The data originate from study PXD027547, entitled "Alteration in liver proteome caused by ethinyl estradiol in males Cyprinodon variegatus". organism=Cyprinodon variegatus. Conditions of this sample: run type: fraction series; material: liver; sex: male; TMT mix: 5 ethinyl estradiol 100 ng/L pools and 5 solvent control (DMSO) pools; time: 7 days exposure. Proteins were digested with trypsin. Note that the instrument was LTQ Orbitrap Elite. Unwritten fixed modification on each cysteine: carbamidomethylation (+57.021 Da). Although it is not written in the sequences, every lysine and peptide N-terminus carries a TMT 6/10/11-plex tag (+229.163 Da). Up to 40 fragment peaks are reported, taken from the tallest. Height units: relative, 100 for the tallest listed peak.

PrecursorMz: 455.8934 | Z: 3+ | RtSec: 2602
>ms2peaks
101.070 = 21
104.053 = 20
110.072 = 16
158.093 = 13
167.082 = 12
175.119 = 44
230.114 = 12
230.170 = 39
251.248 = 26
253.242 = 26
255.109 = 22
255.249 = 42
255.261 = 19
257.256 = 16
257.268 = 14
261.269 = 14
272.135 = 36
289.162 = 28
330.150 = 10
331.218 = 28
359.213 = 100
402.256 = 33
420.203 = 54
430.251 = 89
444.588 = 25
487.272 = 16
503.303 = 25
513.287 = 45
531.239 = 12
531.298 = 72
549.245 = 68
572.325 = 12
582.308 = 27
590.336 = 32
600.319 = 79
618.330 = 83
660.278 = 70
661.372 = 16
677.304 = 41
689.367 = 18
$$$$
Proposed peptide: EATSAQEMNR - 99%
Modifications: only the fixed ones
Bond coverage: 9 of 9
Measured neutral mass: 1364.658 Da
Order not fixed by the main ion series: none
Ion assignments: 101.07 [immonium Q] | 104.05 [immonium M] | 158.09 [y(1)-NH3] | 175.12 [y(1)] | 230.17 [tag ion] | 272.14 [y(2)-NH3] | 289.16 [y(2)] | 330.15 [y(5)-H2O 2+] | 331.22 [a(1)] | 359.21 [b(1)] | 402.26 [a(2)] | 420.20 [y(3)] | 430.25 [b(2)] | 503.30 [a(3)] | 513.29 [b(3)-H2O] | 531.24 [y(4)-H2O] | 531.30 [b(3)] | 549.25 [y(4)] | 590.34 [a(4)] | 600.32 [b(4)-H2O] | 618.33 [b(4)] | 660.28 [y(5)-NH3] | 661.37 [a(5)] | 677.30 [y(5)] | 689.37 [b(5)]